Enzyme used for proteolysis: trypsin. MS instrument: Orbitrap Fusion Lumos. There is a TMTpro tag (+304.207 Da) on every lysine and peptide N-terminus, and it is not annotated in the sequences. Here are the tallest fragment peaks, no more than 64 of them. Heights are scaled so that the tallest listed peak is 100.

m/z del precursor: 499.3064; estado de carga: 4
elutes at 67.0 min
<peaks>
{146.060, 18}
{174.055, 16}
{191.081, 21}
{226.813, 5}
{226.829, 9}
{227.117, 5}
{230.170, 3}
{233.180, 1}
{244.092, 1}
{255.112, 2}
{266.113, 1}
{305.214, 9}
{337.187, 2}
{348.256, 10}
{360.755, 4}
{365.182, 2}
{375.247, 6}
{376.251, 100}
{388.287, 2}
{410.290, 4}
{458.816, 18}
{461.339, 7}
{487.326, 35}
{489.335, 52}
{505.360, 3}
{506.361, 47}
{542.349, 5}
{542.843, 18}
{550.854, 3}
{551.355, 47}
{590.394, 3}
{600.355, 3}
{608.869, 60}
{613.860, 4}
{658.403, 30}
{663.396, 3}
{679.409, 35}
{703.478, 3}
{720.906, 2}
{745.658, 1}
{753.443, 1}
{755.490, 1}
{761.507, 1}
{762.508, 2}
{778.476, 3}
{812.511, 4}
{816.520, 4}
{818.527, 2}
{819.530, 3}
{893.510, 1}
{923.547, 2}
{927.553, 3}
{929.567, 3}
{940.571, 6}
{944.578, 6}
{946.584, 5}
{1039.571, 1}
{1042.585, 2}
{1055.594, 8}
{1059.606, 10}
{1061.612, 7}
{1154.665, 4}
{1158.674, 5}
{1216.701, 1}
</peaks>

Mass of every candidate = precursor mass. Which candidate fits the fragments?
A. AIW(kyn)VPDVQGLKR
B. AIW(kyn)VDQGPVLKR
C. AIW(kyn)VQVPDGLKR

B, that is, AIW(kyn)VDQGPVLKR.

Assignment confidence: probable, 90%
Peak labels: internal-DQ 244.09 | tag ion 305.21 | a_1 348.26 | y_3²⁺ 360.76 | b_1 376.25 | y_4²⁺ 410.29 | y_5²⁺ 458.82 | a_2 461.34 | y_6²⁺ 487.33 | b_2 489.34 | y_7-NH3²⁺ 542.84 | y_7²⁺ 551.36 | y_2-NH3 590.39 | y_8-NH3²⁺ 600.36 | y_8²⁺ 608.87 | y_9²⁺ 658.40 | b_3 679.41 | y_3-NH3 703.48 | y_10²⁺ 753.44 | b_4 778.48 | b_5 893.51